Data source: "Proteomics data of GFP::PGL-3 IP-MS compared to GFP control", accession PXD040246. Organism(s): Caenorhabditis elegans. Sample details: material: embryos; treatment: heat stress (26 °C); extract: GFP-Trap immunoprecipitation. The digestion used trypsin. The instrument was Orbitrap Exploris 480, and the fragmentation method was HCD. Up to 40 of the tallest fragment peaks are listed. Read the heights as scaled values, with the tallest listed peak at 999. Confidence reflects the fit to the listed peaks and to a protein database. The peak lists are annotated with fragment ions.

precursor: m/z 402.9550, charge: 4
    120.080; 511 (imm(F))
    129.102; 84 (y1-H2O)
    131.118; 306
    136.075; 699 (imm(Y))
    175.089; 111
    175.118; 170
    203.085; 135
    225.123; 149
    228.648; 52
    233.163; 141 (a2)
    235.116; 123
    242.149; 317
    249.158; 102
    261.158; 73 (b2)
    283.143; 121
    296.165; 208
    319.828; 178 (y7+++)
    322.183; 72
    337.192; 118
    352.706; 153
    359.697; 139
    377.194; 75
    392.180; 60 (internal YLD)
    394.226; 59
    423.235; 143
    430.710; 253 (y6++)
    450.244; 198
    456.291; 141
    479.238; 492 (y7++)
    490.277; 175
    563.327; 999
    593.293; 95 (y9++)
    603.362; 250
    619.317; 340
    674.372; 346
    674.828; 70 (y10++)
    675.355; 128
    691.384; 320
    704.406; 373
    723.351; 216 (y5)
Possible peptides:
- LFYLDPHYC[+57.0215]RPK, 0.90
PTMs: carbamidomethylation on C9; Chemical formula: C76H109N19O18S; Calculated monoisotopic mass: 1607.7919 Da; Precursor mass error: -0.6 ppm; Matched intensity: 33%; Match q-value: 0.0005; Source protein: Cysteine protease atg-4.1 (atg-4.1, K8ESC5); Position in protein: 309-320; Protein's organism: Caenorhabditis elegans; Observed mass: 1607.791 Da